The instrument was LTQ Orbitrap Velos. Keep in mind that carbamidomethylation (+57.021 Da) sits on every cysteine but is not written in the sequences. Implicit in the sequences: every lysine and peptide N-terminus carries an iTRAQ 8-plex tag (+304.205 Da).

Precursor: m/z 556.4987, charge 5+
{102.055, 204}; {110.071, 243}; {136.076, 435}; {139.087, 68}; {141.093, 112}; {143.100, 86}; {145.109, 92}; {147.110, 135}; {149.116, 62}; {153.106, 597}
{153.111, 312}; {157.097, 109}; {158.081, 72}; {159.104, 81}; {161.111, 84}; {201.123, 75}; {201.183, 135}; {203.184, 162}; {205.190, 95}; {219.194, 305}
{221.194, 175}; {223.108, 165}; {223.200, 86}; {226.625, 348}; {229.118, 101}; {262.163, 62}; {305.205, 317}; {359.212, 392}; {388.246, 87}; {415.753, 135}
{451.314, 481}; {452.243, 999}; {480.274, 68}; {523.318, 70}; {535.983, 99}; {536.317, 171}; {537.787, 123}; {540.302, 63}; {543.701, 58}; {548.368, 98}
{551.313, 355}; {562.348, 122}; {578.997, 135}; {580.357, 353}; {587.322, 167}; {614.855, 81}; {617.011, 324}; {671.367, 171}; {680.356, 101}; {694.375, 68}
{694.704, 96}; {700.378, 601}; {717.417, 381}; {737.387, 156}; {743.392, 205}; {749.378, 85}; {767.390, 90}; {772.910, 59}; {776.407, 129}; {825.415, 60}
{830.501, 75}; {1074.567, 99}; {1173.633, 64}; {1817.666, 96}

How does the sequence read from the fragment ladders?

The neutral mass of the precursor (m/z 556.4987, 5+) is 2777.457 Da.

Series: y; read from: C-terminus; start: water plus a proton (19.018):
y1 451.314: +432.296 = K(+304.21)
y2 580.357: +129.043 = E
y3 717.417: +137.060 = H
y4 830.501: +113.084 = L/I
y6 1074.567: +244.066 = a mass that would fit D + E
y7 1173.633: +99.066 = V
From the final y ion to the full peptide (MH+): 1604.83 = a stretch that the mass alone does not identify

The b ladder begins at 1.007 (a proton) and is read from the N-terminus:
b1 452.243: +451.236 = M(+15.99) with the terminal +304.21
b2 551.313: +99.070 = V
b3 680.356: +129.043 = E
b4 767.390: +87.034 = S

Between the cleavages of b 767.390 and y 1173.633, by the precursor mass: 838.45 = a stretch that the mass alone does not identify

So far the sequence reads M(ox)VES<gap 838.45>V<gap 244.066>LHEK, with masses in place of the unread parts. L stands for leucine or isoleucine, which have the same mass.

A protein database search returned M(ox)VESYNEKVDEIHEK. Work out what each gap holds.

838.45: YNEK(itraq8), 838.449 by calculation
244.066: DE, 244.070 by calculation
Total: 2777.467 Da calculated, 2777.457 Da from the precursor.

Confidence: confident, 99%
Fragment ions:
mz,ion
452.24,b1
700.38,y12^3
451.31,y1
136.08,Y immonium
359.21,y3^2
717.42,y3
551.31,b2
580.36,y2
617.01,y10^3
110.07,H immonium
743.39,y13^3
102.06,E immonium
671.37,y11^3
536.32,y8^3 isotope
587.32,y7^2
415.75,y4^2
579.00,y9^3
776.41,y14^3
537.79,y6^2
562.35,y2-H2O
229.12,int(VE)
680.36,b3
535.98,y8^3
1074.57,y6
767.39,b4
749.38,b4-H2O
830.50,y4
201.12,int(VE-CO)
523.32,a2
480.27,y5^2
1173.63,y7
543.70,prec-CH4SO^5